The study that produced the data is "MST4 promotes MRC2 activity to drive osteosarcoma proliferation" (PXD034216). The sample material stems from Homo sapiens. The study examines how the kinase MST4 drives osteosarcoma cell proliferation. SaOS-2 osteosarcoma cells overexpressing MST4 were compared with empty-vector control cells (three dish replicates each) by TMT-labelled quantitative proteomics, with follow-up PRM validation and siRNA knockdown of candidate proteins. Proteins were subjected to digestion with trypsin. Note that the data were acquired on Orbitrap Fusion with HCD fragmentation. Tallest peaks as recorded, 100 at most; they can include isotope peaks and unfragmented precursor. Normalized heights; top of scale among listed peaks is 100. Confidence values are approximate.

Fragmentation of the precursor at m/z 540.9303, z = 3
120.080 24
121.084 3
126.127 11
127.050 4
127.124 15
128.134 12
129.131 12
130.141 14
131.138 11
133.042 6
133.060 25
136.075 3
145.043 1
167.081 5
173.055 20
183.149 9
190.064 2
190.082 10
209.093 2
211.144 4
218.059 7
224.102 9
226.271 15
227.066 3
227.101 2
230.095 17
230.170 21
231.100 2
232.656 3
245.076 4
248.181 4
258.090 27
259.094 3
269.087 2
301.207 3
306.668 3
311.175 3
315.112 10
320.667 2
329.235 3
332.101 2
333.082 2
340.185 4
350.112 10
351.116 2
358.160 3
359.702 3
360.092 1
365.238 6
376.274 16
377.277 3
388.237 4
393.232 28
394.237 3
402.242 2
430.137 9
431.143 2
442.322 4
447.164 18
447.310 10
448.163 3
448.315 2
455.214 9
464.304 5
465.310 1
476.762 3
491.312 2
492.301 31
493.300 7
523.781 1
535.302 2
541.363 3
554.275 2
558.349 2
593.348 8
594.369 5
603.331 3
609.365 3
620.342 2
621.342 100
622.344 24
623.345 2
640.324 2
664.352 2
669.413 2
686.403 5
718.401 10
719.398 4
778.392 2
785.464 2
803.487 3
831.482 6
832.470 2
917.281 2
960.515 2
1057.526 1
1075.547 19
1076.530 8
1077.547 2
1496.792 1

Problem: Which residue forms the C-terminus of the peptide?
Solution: Asparagine (N).

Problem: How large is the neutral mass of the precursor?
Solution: The value is 1619.769 Da, the product of (m/z − 1.00728) and 3.

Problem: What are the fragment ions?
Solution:
621.342	b_3
492.301	b_2
393.232	b_1
258.090	int(PC(cam))
133.060	y_1
622.344	b_3 13C
230.170	whole tag
173.055	y_2-17
1075.547	b_7
447.164	y_4
230.095	int(PC(cam)-28)
127.124	reporter ion
130.141	reporter ion
128.134	reporter ion
129.131	reporter ion
126.127	reporter ion
131.138	reporter ion
350.112	y_3
190.082	y_2
718.401	b_4
315.112	int(PC(cam)G)
183.149	int(PI-28)
430.137	y_4-17
455.214	int(PIED)
593.348	a_3
493.300	b_2 13C
218.059	int(C(cam)G)
133.042	Imm-C(cam)
831.482	b_5
365.238	a_1
464.304	a_2
340.185	int(EPI)
211.144	int(PI)
245.076	int(ED)
719.398	b_4 13C
603.331	b_3-18
803.487	a_5
394.237	b_1 13C
358.160	int(IED)
227.066	int(ED-18)
136.075	Imm-Y
259.094	int(PC(cam)) 13C
333.082	y_3-17
960.515	b_6
227.101	int(EP)
332.101	y_3-18
623.345	b_3 13C2
231.100	int(PC(cam)-28) 13C
351.116	y_3 13C
431.143	y_4-17 13C
209.093	int(EP-18)
190.064	int(C(cam)G-28)
465.310	a_2 13C

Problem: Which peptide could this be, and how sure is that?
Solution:
- (tmt)-YVEPIEDVPC(cam)GN: high, 99%